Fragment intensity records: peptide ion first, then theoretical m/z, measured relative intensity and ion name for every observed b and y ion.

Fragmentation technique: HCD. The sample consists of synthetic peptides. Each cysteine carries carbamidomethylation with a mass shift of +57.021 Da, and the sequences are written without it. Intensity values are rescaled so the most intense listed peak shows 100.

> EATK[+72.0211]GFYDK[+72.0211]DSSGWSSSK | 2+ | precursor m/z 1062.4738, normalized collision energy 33
147.113 | 16.6 <y1>; 201.087 | 28.1 <b2>; 234.145 | 31.0 <y2>; 302.135 | 5.7 <b3>; 321.177 | 43.7 <y3>
408.209 | 100.0 <y4>; 502.251 | 3.9 <b4>; 559.272 | 5.9 <b5>; 594.288 | 32.2 <y5>; 651.310 | 69.7 <y6>
706.341 | 4.9 <b6>; 738.342 | 47.9 <y7>; 825.374 | 78.6 <y8>; 911.910 | 5.5 <y15++>; 940.401 | 68.9 <y9>
1140.517 | 54.5 <y10>; 1255.544 | 86.8 <y11>; 1418.607 | 94.8 <y12>; 1565.675 | 35.3 <y13>; 1622.697 | 91.8 <y14>
1822.813 | 5.1 <y15>

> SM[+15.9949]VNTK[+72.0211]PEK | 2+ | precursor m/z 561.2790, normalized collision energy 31
147.113 | 34.6 <y1>; 235.075 | 89.0 <b2>; 276.155 | 13.7 <y2>; 287.166 | 3.5 <y4++>; 334.143 | 14.7 <b3>
373.208 | 100.0 <y3>; 444.245 | 2.7 <y7++>; 448.186 | 7.4 <b4>; 488.226 | 1.3 <b8++>; 549.234 | 3.3 <b5>
573.324 | 11.6 <y4>; 674.372 | 8.1 <y5>; 749.350 | 5.9 <b6>; 788.415 | 11.1 <y6>; 887.483 | 17.9 <y7>

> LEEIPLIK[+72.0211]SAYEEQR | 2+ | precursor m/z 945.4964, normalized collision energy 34
175.119 | 10.5 <y1>; 243.134 | 63.9 <b2>; 303.178 | 11.1 <y2>; 372.177 | 57.8 <b3>; 432.220 | 6.0 <y3>
485.261 | 3.4 <b4>; 541.759 | 1.1 <y8++>; 561.263 | 4.3 <y4>; 582.313 | 3.2 <b5>; 598.301 | 1.5 <y9++>
695.397 | 3.3 <b6>; 703.370 | 8.7 <y11++>; 724.326 | 5.5 <y5>; 795.363 | 9.9 <y6>; 882.395 | 33.5 <y7>
1082.511 | 35.4 <y8>; 1195.595 | 22.5 <y9>; 1308.679 | 7.4 <y10>; 1405.732 | 100.0 <y11>; 1518.816 | 2.3 <y12>
1647.859 | 1.8 <y13>

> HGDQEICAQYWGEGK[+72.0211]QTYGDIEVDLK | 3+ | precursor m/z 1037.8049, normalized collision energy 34
147.113 | 100.0 <y1>; 260.197 | 85.2 <y2>; 302.171 | 76.3 <y5++>; 375.224 | 31.5 <y3>; 567.216 | 39.3 <b5>
603.335 | 36.5 <y5>; 680.300 | 66.4 <b6>; 888.467 | 93.2 <y8>; 1051.531 | 36.5 <y9>; 1152.578 | 46.9 <y10>

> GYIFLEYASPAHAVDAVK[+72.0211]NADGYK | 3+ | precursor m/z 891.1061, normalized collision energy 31
147.113 | 28.1 <y1>; 221.092 | 52.3 <b2>; 334.176 | 100.0 <b3>; 367.198 | 58.3 <y3>; 481.245 | 16.9 <b4>
553.262 | 9.0 <y5>; 594.329 | 7.0 <b5>; 667.305 | 11.5 <y6>; 675.330 | 13.0 <b12++>; 723.371 | 3.5 <b6>
730.362 | 27.7 <y13++>; 765.881 | 3.1 <y14++>; 814.407 | 32.5 <y15++>; 857.923 | 30.6 <y16++>; 867.421 | 4.6 <y7>
893.442 | 69.1 <y17++>; 966.489 | 7.0 <y8>; 974.974 | 9.8 <y18++>; 1037.526 | 18.1 <y9>; 1039.495 | 73.9 <y19++>
1044.504 | 1.5 <b9>; 1096.037 | 20.6 <y20++>; 1152.553 | 24.1 <y10>; 1169.571 | 20.1 <y21++>; 1251.622 | 13.3 <y11>
1322.659 | 22.7 <y12>; 1459.718 | 17.3 <y13>; 1530.755 | 4.1 <y14>; 1627.807 | 9.2 <y15>; 1634.785 | 4.0 <b15>
1714.839 | 2.1 <y16>; 1785.877 | 11.4 <y17>

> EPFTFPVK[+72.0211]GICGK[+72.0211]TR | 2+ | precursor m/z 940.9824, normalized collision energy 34
175.119 | 48.5 <y1>; 227.103 | 13.1 <b2>; 276.167 | 100.0 <y2>; 533.304 | 9.6 <y4>; 863.440 | 6.6 <y7>

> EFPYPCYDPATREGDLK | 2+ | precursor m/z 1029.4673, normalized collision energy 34
147.113 | 9.6 <y1>; 260.197 | 24.2 <y2>; 277.118 | 36.6 <b2>; 493.767 | 8.1 <y9++>; 761.354 | 42.9 <y13++>
891.412 | 9.0 <y15++>; 986.527 | 100.0 <y9>; 1101.553 | 11.7 <y10>; 1521.700 | 53.2 <y13>

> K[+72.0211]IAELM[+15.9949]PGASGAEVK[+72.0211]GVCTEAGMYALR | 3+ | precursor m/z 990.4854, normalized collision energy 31
175.119 | 48.5 <y1>; 288.203 | 32.9 <y2>; 359.240 | 24.6 <y3>; 385.245 | 64.5 <b3>; 464.744 | 4.8 <b8++>
514.287 | 100.0 <b4>; 522.303 | 15.4 <y4>; 543.779 | 2.6 <b10++>; 586.265 | 5.2 <y10++>; 607.808 | 7.1 <b12++>
627.371 | 29.0 <b5>; 653.344 | 3.8 <y5>; 710.365 | 62.2 <y6>; 774.407 | 41.5 <b6>; 781.403 | 47.9 <y7>
910.445 | 34.7 <y8>; 999.518 | 11.2 <b9>; 1011.493 | 47.9 <y9>; 1143.571 | 2.4 <b11>; 1159.056 | 11.0 <b22++>
1171.523 | 3.0 <y10>; 1214.609 | 8.5 <b12>; 1270.592 | 2.8 <y11>; 1293.106 | 6.1 <y24++>; 1327.613 | 11.6 <y12>
1343.651 | 12.4 <b13>; 1398.169 | 1.3 <b26++>; 1442.720 | 15.1 <b14>

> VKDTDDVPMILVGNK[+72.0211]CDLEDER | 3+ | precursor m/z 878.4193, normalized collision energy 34
175.119 | 100.0 <y1>; 304.162 | 67.8 <y2>; 343.198 | 6.0 <b3>; 419.188 | 19.7 <y3>; 548.231 | 15.0 <y4>
614.318 | 4.5 <b11++>; 661.315 | 28.0 <y5>; 674.299 | 15.4 <b6>; 703.814 | 11.3 <y11++>; 749.385 | 4.9 <b14++>
773.368 | 40.6 <b7>; 776.342 | 21.9 <y6>; 1001.461 | 44.5 <b9>; 1114.545 | 32.6 <b10>; 1227.629 | 15.2 <b11>
1307.553 | 8.7 <y10>